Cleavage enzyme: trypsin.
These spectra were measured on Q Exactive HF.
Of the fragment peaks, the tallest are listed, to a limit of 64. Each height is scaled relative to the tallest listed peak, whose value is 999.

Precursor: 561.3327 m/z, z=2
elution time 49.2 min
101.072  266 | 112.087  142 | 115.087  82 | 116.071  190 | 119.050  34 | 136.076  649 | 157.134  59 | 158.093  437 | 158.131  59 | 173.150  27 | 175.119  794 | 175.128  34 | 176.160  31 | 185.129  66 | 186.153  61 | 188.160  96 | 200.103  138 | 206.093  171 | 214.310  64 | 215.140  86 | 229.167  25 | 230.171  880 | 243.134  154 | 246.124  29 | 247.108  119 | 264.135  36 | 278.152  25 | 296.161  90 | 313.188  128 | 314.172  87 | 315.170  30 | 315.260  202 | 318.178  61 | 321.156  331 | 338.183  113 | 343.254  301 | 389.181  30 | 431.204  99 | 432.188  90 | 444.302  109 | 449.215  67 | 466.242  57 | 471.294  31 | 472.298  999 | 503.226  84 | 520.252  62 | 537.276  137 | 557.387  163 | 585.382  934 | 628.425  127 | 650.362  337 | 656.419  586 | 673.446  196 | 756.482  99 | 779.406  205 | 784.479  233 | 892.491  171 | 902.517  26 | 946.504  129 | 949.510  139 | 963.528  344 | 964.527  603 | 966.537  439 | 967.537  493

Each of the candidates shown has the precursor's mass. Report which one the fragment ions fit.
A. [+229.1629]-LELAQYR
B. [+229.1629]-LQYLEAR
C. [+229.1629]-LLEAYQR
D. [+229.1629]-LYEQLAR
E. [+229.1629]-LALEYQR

It is A, [+229.1629]-LELAQYR. b and y ions matched: 11 for A, 3 for B, 7 for C, 3 for D and 5 for E.

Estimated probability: 0.99
Peak assignments:
| m/z | ion |
|---|---|
| 101.072 | Imm-Q |
| 112.087 | Imm-R-NH3 |
| 136.076 | Imm-Y |
| 157.134 | int LA-CO |
| 158.093 | y1-NH3 |
| 175.119 | y1 |
| 185.129 | int LA |
| 200.103 | int AQ |
| 215.140 | int EL-CO |
| 230.171 | whole tag |
| 243.134 | int EL |
| 296.161 | int ELA-H2O |
| 313.188 | int LAQ |
| 314.172 | int ELA |
| 315.260 | a1 |
| 321.156 | y2-NH3 |
| 338.183 | y2 |
| 343.254 | b1 |
| 444.302 | a2 |
| 449.215 | y3-NH3 |
| 466.242 | y3 |
| 472.298 | b2 |
| 520.252 | y4-NH3 |
| 537.276 | y4 |
| 557.387 | a3 |
| 585.382 | b3 |
| 628.425 | a4 |
| 650.362 | y5 |
| 656.419 | b4 |
| 756.482 | a5 |
| 779.406 | y6 |
| 784.479 | b5 |